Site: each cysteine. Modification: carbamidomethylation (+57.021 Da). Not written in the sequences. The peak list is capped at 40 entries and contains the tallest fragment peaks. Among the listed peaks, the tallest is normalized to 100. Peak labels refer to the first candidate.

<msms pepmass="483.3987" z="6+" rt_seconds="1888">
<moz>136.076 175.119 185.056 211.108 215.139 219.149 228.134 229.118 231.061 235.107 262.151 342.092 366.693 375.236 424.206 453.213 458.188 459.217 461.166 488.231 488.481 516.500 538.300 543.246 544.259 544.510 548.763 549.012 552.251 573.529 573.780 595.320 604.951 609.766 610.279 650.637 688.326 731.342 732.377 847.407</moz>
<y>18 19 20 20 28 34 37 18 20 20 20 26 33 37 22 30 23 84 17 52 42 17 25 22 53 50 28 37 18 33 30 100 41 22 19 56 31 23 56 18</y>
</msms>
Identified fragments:
- 136.076: imm(Y)
- 175.119: y1
- 211.108: b2-NH3
- 228.134: b2
- 229.118: VE internal
- 231.061: DD internal
- 262.151: y2
- 366.693: y6++
- 375.236: y3
- 424.206: y7++
- 458.188: b4
- 459.217: y11+++
- 538.300: y4
- 543.246: y13+++
- 595.320: y5
- 604.951: y15+++
- 650.637: y16+++
- 688.326: y11++
- 731.342: y18+++
- 732.377: y6
- 847.407: y7
Peptide matches:
1. VQDDFVEIHGKHN[+0.9840]ERQDDHGYISR, probability 55%
2. VQDDFVEIHGKHNERQDDHGYISR selected as M+1, probability 30%
3. VQDDFVEIHGKHNERQ[+0.9840]DDHGYISR, probability 10%

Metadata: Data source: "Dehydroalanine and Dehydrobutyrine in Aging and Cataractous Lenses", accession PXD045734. The sample material stems from Homo sapiens. The study quantifies dehydroalanine and dehydrobutyrine modifications on human lens proteins as a function of donor age and age-related nuclear cataract. Lenses from donors of different age groups, with or without cataract, were dissected into regions and fractionated by solubility before label-free proteomics. The sample: material: lens fiber cells; extract: urea-insoluble fraction; lens region: outer nucleus. Proteins were subjected to digestion with trypsin. MS2 spectra: HCD, acquired on Q Exactive.